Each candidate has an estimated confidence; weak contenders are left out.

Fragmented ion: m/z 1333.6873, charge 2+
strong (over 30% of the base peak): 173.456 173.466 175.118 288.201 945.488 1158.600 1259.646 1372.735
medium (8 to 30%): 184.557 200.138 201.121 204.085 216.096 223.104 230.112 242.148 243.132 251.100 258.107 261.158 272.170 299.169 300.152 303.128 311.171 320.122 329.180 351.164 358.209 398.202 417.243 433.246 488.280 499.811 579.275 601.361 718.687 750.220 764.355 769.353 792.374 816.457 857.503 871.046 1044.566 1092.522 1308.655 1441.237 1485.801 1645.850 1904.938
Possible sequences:
#1 YSSQLSQVQC[Carbamidomethyl]LITNVESQLGE[Methyl]IR (85%)
#2 something unlisted (15%)
Modified residues: carbamidomethylation on C10 and methylation on E21
Molecular formula: C113H188N32O40S
Calculated monoisotopic mass: 2665.3381 Da
Mass error: +8.2 ppm
Matched intensity: 45%
Backbone bonds with an ion: 14 of 22
Peak identities:
  175.12 y1
  223.10 a2
  251.10 b2
  288.20 y2
  299.17 internal-QLG
  303.13 internal-SSQ
  311.17 internal-SQL-H2O
  320.12 b3-H2O
  329.18 internal-SQL
  488.28 y4
  579.28 b5
  601.36 y5
  816.46 y7
  945.49 y8
  1044.57 y9
  1158.60 y10
  1259.65 y11
  1372.74 y12
  1485.80 y13
  1645.85 y14

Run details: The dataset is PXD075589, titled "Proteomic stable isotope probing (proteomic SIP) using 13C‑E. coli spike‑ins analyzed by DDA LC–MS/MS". Benchmarking of proteomic stable isotope probing: peptides from E. coli grown with defined 13C enrichment (2%, 5%, 50%) were spiked into mouse fecal microbiome peptides at 10:1 or 100:1 ratios, in triplicate. The aim was to assess detection and atom% quantification of labeled peptides in a complex community background. Recorded for this sample: organism: mouse gut microbiome with Escherichia coli spike-in; material: feces peptides spiked with E. coli peptides; treatment: 13C-labeled E. coli peptide spike-in; dose: 50 atom% 13C. The protease here was trypsin. Fragmentation: HCD; instrument: Orbitrap Fusion.